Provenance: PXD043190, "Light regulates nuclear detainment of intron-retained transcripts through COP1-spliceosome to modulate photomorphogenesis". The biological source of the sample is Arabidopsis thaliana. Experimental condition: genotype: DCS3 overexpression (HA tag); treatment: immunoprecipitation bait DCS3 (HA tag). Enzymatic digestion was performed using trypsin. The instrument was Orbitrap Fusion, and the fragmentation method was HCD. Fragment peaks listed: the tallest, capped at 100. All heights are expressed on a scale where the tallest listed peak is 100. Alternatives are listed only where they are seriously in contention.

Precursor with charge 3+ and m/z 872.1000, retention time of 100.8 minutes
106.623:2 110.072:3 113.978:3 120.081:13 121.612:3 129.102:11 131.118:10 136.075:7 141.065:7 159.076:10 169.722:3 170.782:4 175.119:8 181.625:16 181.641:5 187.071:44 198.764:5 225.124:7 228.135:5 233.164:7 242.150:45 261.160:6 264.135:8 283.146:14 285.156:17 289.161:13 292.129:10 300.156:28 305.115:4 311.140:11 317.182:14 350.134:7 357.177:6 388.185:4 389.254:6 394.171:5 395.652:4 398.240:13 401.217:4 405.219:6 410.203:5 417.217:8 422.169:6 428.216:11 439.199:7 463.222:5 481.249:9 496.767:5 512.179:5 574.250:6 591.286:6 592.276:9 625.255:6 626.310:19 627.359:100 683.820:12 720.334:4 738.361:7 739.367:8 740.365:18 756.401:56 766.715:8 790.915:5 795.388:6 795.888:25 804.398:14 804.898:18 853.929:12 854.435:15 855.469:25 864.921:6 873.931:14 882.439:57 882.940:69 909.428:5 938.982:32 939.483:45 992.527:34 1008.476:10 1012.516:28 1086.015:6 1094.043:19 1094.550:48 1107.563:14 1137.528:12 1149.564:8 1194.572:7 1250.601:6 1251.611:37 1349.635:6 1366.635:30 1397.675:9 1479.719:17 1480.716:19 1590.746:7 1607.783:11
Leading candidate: GELQYFIGVQLDGSDHVEPLQNR
ID confidence: near certain
PTMs: none
Monoisotopic mass: 2613.2823 Da
Precursor mass error: -1.6 ppm
Explained intensity: 82%
Peaks accounted for: 110.072 imm. H; 120.081 imm. F; 136.075 imm. Y; 159.076 a2; 175.119 y1; 187.071 b2; 228.135 internal-VQ; 233.164 internal-FI-28; 242.150 internal-LQ; 261.160 internal-FI; 264.135 internal-QY-28; 283.146 internal-YF-28; 285.156 internal-GVQ; 289.161 y2; 292.129 internal-QY; 300.156 b3; 311.140 internal-YF; 357.177 internal-QLD; 398.240 internal-IGVQ; 410.203 b4-18; 417.217 y3; 428.216 b4; 439.199 internal-QYF; 481.249 internal-YFIG; 496.767 y8^2; 574.250 b5-17; 591.286 b5; 626.310 y11^2; 627.359 y5; 683.820 y12^2; 720.334 b6-18; 739.367 y6-17; 740.365 y13^2; 756.401 y6; 795.388 y14-18^2; 795.888 y14-17^2; 804.398 y14^2; 804.898 y14^2 13C; 853.929 y15^2; 854.435 y15^2 13C; 855.469 y7; 873.931 y16-17^2; 882.439 y16^2; 882.940 y16^2 13C; 938.982 y17^2; 939.483 y17^2 13C; 992.527 y8; 1012.516 y18^2; 1094.043 y19^2; 1094.550 y19^2 13C; 1107.563 y9; 1149.564 y20-17^2; 1251.611 y11; 1366.635 y12; 1479.719 y13; 1480.716 y13 13C; 1590.746 y14-17; 1607.783 y14